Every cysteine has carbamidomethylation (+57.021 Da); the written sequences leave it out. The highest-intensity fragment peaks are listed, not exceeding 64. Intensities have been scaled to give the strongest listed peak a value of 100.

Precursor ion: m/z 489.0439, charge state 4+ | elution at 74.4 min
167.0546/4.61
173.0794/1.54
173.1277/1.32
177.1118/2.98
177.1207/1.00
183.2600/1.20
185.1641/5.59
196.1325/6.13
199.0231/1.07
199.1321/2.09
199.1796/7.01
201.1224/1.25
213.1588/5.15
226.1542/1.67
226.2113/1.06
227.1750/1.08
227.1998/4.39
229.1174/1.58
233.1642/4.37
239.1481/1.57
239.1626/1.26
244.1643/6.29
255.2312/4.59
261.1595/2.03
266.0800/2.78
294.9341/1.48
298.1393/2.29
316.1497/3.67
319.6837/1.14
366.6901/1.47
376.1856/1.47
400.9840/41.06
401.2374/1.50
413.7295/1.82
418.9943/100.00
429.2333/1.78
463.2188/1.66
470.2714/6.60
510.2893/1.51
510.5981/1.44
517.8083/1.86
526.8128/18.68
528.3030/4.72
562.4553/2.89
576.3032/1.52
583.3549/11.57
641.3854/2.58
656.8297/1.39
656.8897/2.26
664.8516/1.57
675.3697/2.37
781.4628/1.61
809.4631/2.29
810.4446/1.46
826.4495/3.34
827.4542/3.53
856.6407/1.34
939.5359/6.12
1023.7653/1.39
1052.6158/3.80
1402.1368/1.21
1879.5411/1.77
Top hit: LVLSDLFIIINRPNTPK (prob. 99%)
Mods: none
Molecular formula: C91H153N23O24
Monoisotopic mass: 1952.1459 Da
Mass error: +0.3 ppm
Cleavages seen: 8 of 16
From protein: Transportin-1 (Tnpo, Q86PD5)
Measured neutral mass: 1952.146 Da
Order not fixed by the main ion series: L1-V2, L3-D5, N11-T15, P16-K17
Fragment annotation:
185.1641  a2
213.1588  b2
226.1542  y2-H2O
244.1643  y2
298.1393  LSD-H2O internal
316.1497  LSD internal
376.1856  DLF internal
413.7295  y7^2
429.2333  LSDL internal
463.2188  SDLF internal
470.2714  y8^2
510.2893  b5-H2O
517.8083  y9-H2O^2
526.8128  y9^2
528.3030  b5
583.3549  y10^2
641.3854  b6
656.8897  y11^2
826.4495  y7
827.4542  y7+i
939.5359  y8
1052.6158  y9

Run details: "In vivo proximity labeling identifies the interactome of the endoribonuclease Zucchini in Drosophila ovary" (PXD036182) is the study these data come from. Sample origin: Drosophila melanogaster. Ovaries lysed in SDS, acetone precipitated, urea denatured, reduced, alkylated, trypsin digested; biotinylated peptides enriched on streptavidin beads and eluted with acetonitrile/TFA; label-free LC-MS/MS on Orbitrap Eclipse. Sample conditions: material: ovary; extract: streptavidin-enriched biotinylated peptides. Proteolysis was carried out with trypsin. Instrument used: Orbitrap Eclipse. Fragmentation used: HCD.